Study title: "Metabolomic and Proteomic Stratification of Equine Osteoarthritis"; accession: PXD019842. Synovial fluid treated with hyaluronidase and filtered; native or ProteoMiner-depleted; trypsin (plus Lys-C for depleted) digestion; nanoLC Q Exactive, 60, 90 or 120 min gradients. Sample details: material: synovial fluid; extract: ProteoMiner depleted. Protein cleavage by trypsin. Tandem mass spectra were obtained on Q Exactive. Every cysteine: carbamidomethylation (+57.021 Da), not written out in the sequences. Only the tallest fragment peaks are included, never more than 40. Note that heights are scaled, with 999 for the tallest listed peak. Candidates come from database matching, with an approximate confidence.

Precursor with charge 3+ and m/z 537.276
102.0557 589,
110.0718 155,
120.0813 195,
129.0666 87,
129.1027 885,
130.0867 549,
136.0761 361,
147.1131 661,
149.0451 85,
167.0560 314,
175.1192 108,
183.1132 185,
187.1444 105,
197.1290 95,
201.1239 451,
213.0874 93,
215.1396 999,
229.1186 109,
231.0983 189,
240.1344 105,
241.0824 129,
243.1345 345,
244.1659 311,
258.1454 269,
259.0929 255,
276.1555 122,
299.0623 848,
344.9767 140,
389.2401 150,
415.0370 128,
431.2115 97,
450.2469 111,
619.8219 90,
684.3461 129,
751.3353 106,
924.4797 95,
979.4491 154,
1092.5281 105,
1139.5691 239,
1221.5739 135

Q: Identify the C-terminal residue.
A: That is lysine (K).

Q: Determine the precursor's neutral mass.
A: 1608.806 Da. Working: subtract the proton mass 1.00728 from the m/z, then multiply by 3.

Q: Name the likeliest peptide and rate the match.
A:
* LEEVNTYRTDLQ(+0.98)K - 0.99

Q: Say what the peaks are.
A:
| m/z | ion |
|---|---|
| 147.1131 | y1 +K |
| 276.1555 | y2 +Q(+0.98) |
| 389.2401 | y3 +L |
| 924.4797 | y7 |
| 1139.5691 | y9 +NT |
| 619.8219 | y10 2+ +V |
| 684.3461 | y11 2+ +E |
| 243.1345 | b2 +LE |
| 1221.5739 | b10 |
| 129.1027 | y1-H2O |
| 130.0867 | y1-NH3 |
| 258.1454 | y2-H2O |
| 215.1396 | a2 |
| 102.0557 | imm. E |
| 136.0761 | imm. Y |